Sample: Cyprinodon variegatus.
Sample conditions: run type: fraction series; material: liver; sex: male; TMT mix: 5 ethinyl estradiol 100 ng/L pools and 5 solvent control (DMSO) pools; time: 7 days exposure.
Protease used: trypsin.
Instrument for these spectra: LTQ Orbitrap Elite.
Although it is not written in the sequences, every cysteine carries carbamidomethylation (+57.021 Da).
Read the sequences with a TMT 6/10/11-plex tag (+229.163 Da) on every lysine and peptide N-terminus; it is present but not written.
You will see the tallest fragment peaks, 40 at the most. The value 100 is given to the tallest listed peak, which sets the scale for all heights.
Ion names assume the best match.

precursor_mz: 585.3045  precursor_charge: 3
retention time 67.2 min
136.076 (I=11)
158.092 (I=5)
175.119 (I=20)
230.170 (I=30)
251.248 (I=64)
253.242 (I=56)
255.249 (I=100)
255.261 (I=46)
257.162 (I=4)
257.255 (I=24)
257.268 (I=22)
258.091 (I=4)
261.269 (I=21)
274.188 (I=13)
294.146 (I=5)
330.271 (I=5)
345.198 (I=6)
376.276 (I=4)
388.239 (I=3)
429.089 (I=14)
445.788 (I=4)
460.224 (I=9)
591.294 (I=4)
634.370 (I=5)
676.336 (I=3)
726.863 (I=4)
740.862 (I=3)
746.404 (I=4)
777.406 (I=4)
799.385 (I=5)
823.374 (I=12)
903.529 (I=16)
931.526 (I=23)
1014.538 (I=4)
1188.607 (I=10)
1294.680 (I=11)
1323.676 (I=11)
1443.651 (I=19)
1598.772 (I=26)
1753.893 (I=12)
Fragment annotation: y1 +R (175.119), y2 +V (274.188), y6 (823.374), y9 +GGK (1294.680), b1 +D (345.198), b2 +N(deam) (460.224), b5 +GGK (931.526), b7 +PC (1188.607), b8(2+) +Y (676.336), b9(2+) +E (740.862), y1-NH3 (158.092), y2-NH3 (257.162), a5 (903.529), prec (1753.893), imm. Y (136.076), tag ion (230.170)
Leading candidate: DN(deam)GGKPCYEVR
Reliability: very strong, 99%
Modifications: deamidation on N2
Formula: C69[13C]8H122N18[15N]2O24S
Bond coverage: 7 of 10
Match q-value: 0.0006
Protein: Dipeptidyl peptidase 3 (A0A3Q2E713)
Position in protein: 204-214
Taxon: Cyprinodon variegatus
Precursor neutral mass: 1752.892 Da
Stretches of unproven order: G3-K5, P6-C7